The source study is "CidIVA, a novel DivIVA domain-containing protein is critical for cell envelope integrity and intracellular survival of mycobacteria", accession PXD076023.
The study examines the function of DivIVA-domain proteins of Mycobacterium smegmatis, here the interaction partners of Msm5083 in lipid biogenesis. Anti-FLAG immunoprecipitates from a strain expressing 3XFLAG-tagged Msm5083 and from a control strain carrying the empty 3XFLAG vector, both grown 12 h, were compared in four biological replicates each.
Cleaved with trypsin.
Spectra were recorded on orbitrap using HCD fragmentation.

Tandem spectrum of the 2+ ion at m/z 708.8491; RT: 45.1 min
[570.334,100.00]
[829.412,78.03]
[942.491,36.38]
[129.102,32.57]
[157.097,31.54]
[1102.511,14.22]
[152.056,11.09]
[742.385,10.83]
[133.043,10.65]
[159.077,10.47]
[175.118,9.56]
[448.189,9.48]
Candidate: GVGTC[Carbamidomethyl]ISGDPNALR
ID confidence: 0.99
Alternatives: n/a
Mods: carbamidomethylation on C5 | Theoretical neutral mass: 1415.6827 Da | Share of listed intensity explained: 90% | Bond coverage: 6 of 13 | Precursor neutral mass: 1415.684 Da
Ions assigned: 175.118 y1+, 570.334 y5+, 742.385 y7+, 829.412 y8+, 942.491 y9+, 157.097 b2+, 129.102 a2+, 159.077 internal-GT, 133.043 immonium C(cam)